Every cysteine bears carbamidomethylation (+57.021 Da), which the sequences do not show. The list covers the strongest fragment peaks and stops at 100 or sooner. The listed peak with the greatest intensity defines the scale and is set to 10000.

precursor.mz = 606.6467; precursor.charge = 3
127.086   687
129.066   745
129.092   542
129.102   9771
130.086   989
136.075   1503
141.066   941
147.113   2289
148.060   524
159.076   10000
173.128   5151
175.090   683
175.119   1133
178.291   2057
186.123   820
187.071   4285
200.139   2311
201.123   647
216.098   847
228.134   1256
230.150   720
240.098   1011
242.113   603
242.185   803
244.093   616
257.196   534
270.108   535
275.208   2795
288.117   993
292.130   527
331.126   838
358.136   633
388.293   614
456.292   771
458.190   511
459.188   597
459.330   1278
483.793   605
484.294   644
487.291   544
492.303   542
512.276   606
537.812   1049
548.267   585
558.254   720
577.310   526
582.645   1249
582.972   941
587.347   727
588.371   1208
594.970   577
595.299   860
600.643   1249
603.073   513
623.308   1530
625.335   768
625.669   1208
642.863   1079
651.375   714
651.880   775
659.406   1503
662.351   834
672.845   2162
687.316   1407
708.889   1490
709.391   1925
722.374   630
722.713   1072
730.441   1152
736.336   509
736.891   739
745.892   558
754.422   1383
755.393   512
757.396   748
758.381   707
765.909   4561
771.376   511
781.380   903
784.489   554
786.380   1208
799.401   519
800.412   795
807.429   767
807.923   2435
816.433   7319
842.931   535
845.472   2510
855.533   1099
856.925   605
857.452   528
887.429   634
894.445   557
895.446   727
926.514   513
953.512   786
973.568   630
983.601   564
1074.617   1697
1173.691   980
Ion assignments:
- 147.113: y1 +K
- 275.208: y2 +K
- 388.293: y3 +I
- 459.330: y4 +A
- 588.371: y5 +E
- 659.406: y6 +A
- 730.441: y7 +A
- 845.472: y8 +D
- 973.568: y9 +K
- 487.291: y9 2+
- 1074.617: y10 +T
- 537.812: y10 2+
- 1173.691: y11 +V
- 587.347: y11 2+
- 651.375: y12 2+ +Q
- 708.889: y13 2+ +D
- 765.909: y14 2+ +N
- 816.433: y15 2+ +T
- 187.071: b2 +DA
- 288.117: b3 +T
- 129.102: y1-H2O
- 130.086: y1-NH3
- 257.196: y2-H2O
- 642.863: y12-NH3 2+
- 757.396: y14-NH3 2+
- 807.429: y15-H2O 2+
- 807.923: y15-NH3 2+
- 270.108: b3-H2O
- 159.076: a2
- 600.643: prec-H2O 3+
- 173.128: int VT-CO
- 200.139: int QV-CO
- 201.123: int VT
- 216.098: int TN
- 228.134: int QV
- 230.150: int TK
- 242.185: int IK
- 244.093: int DQ
- 331.126: int TND
- 358.136: int NDQ
- 651.880: y12 2+ 13C
- 709.391: y13 2+ 13C
Candidates:
1) DATNDQVTKDAAEAIKK, 0.99
Chemical formula: C75H128N22O30 | Mass error: +0.9 ppm | Share of listed intensity explained: 64% | Measured neutral mass: 1816.918 Da

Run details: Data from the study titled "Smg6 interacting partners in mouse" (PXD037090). Organism: Mus musculus. Sample details: material: chromatoid body from testis; genotype: Smg6 germ-cell conditional knockout (Ngn3-Cre); extract: DDX4 immunoprecipitation (chromatoid body isolation). Peptides were generated by digestion with trypsin. Run on LTQ Orbitrap Elite, fragmented with HCD.